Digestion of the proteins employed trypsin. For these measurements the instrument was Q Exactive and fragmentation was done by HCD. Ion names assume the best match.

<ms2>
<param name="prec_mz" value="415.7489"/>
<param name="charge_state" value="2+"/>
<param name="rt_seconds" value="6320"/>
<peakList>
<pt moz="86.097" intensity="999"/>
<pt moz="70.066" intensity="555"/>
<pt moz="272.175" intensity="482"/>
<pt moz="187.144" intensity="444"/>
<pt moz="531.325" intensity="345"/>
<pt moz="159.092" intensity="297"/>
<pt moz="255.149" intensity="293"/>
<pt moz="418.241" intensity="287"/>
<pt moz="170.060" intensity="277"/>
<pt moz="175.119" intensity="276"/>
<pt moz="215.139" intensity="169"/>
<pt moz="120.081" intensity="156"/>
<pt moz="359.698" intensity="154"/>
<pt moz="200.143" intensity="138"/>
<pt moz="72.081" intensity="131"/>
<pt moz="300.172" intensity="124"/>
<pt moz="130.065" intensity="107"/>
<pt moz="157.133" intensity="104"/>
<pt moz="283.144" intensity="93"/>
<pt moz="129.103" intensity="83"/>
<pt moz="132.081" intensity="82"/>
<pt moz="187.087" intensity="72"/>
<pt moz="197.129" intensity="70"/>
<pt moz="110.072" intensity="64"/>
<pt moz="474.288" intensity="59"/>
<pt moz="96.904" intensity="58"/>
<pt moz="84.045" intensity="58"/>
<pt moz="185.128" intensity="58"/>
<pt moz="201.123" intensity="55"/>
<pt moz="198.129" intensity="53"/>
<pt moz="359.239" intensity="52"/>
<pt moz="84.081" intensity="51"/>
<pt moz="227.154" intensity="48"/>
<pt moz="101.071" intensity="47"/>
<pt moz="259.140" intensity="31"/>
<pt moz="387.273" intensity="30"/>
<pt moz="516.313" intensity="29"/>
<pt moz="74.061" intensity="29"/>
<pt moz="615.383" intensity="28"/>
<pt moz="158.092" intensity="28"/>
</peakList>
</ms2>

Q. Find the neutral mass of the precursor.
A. It comes to 829.483 Da, via (m/z − 1.00728) × 2.

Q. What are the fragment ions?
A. y1 +R 175.119 | y4 +AAT 418.241 | y5 +I 531.325 | b2 +WL 300.172 | y1-NH3 158.092 | y2-NH3 259.140 | a2 272.175 | internal-IA-CO 157.133 | internal-IA 185.128 | T immonium 74.061 | L/I immonium 86.097 | W immonium 159.092

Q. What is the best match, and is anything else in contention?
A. WLIAATR (secure, 98%)

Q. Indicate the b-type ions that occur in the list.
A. b2.

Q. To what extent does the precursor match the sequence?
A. Against the calculated m/z of 415.7478, the error is +2.7 ppm.